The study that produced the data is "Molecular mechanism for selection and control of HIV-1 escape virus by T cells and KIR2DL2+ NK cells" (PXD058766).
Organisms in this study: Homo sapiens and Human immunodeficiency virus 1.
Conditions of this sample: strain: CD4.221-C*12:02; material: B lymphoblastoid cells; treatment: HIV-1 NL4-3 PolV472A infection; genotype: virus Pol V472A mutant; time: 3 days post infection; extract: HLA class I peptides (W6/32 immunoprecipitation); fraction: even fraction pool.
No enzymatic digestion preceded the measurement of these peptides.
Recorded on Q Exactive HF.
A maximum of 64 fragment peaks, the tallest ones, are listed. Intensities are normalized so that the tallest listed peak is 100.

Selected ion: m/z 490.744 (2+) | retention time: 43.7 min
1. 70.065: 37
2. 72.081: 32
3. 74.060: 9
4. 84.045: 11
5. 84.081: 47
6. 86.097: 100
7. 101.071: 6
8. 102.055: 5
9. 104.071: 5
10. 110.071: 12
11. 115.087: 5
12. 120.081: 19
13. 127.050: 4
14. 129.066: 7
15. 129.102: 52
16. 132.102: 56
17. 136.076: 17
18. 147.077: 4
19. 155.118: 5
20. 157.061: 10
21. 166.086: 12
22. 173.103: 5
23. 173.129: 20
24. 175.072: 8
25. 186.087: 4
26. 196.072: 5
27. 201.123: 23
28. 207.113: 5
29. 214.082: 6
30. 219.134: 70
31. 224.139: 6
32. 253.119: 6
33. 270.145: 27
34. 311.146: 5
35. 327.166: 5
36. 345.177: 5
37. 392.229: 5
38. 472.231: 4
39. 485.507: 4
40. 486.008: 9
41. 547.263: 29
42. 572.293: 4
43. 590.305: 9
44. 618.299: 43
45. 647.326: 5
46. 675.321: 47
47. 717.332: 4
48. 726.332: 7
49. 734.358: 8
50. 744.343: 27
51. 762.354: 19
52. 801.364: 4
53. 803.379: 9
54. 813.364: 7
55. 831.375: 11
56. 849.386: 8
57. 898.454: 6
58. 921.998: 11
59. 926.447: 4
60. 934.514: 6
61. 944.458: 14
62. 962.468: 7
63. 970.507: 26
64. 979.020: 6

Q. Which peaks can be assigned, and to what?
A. y1 = 132.102, y2 = 219.134, b5 = 547.263, b6 = 618.299, b7 = 675.321, b8 = 762.354, b9 = 849.386, y2-H2O = 201.123, y4-H2O = 345.177, b4-H2O = 472.231, b8-H2O = 744.343, b9-H2O = 831.375, a6 = 590.305, a7 = 647.326, a8 = 734.358, GA-CO internal = 101.071, GA internal = 129.066, SS-CO internal = 147.077, SS-H2O internal = 157.061, SS internal = 175.072, GAG internal = 186.087, imm(L/I) = 86.097, imm(F) = 120.081

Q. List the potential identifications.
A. RAFDGAGSSL
Match confidence: 0.99
Lower-ranked matches: none in contention

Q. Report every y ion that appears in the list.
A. y1 and y2.

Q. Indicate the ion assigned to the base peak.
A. Ion: imm(L/I). m/z: 86.097. Corresponds to the immonium ion of leucine or isoleucine.

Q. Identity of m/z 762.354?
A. m/z 762.354 is due to b8, that is, the first 8 residues (RAFDGAGS), charge 1+.